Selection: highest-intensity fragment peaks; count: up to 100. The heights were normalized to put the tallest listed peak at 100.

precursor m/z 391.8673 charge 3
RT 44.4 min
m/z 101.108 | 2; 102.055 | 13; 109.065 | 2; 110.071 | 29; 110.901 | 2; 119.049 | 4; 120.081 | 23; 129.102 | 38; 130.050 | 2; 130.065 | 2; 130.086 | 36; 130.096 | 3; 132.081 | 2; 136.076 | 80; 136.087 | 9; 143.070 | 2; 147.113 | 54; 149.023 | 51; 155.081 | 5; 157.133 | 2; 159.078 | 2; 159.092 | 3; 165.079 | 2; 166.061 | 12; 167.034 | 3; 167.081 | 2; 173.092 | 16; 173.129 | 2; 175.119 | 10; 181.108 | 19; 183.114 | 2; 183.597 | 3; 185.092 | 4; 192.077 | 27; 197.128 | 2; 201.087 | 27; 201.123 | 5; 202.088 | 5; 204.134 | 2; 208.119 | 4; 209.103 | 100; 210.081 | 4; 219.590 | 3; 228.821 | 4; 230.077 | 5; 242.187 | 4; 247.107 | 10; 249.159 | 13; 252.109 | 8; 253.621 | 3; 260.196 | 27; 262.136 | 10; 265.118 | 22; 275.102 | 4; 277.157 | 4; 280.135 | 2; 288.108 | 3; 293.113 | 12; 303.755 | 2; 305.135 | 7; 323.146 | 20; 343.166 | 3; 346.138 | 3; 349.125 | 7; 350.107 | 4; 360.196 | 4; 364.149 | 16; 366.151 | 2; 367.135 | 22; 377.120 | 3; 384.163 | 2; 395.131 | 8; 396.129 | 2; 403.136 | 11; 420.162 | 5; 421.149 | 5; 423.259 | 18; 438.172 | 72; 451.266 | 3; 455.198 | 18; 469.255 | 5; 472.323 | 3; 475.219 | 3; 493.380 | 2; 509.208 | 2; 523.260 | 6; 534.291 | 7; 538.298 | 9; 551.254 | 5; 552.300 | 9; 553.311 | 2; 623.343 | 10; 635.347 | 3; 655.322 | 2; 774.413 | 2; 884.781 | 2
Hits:
1. AHNDIAEYLK	99%
Modifications: none
Formula: C52H80N14O17
Precursor mass error: -2.1 ppm
Explained intensity: 67%
Cleavages seen: 8 of 9
Precursor neutral mass: 1172.580 Da
Order taken from the database: A1-H2
Annotated peaks: {"147.113": "y1", "260.196": "y2", "423.259": "y3", "552.300": "y4", "623.343": "y5", "209.103": "b2", "323.146": "b3", "438.172": "b4", "219.590": "b4++", "551.254": "b5", "129.102": "y1-H2O", "130.086": "y1-NH3", "242.187": "y2-H2O", "534.291": "y4-H2O", "305.135": "b3-H2O", "420.162": "b4-H2O", "421.149": "b4-NH3", "181.108": "a2", "523.260": "a5", "173.092": "int AE-CO", "201.087": "int AE", "230.077": "int ND", "252.109": "int HN", "265.118": "int EY-CO", "275.102": "int EY-H2O", "293.113": "int EY", "346.138": "int AEY-H2O", "364.149": "int AEY", "367.135": "int HND", "101.108": "imm. K", "102.055": "imm. E", "110.071": "imm. H", "136.076": "imm. Y", "202.088": "int AE M+1"}

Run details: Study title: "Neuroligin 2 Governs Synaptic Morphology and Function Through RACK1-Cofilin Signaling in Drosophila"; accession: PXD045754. Sample: Drosophila melanogaster. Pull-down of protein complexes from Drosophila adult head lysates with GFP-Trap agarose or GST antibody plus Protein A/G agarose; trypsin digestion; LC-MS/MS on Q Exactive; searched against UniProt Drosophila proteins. Sample conditions: extract: affinity pull-down. Protease: trypsin. MS/MS on Q Exactive, fragmentation by HCD.